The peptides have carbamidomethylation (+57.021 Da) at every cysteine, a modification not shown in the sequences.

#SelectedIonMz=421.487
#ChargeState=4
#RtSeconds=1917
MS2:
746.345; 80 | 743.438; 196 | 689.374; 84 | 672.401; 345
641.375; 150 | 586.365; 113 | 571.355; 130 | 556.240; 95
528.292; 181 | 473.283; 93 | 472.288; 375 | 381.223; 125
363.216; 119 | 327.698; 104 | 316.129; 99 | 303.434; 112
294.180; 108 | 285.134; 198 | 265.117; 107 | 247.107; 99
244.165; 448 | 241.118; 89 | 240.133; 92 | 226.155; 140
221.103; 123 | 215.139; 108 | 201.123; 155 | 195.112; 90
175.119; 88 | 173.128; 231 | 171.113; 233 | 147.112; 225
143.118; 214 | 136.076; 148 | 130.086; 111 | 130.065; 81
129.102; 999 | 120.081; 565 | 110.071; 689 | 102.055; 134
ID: KEWEVKEILFHPK
ID confidence: high, 90%
Formula: C81H123N19O20 | Monoisotopic mass: 1681.9192 Da | Bond coverage: 5 of 12 | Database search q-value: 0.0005 | Measured neutral mass: 1681.919 Da
Peaks accounted for: 147.112 is y1 | 244.165 is y2 | 381.223 is y3 | 528.292 is y4 | 641.375 is y5 | 129.102 is y1-H2O | 130.086 is y1-NH3 | 226.155 is y2-H2O | 240.133 is b2-H2O | 241.118 is b2-NH3 | 556.240 is b4-NH3 | 102.055 is Imm-E | 110.071 is Imm-H | 120.081 is Imm-F

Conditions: For digestion, trypsin was used. MS instrument: Q Exactive HF-X.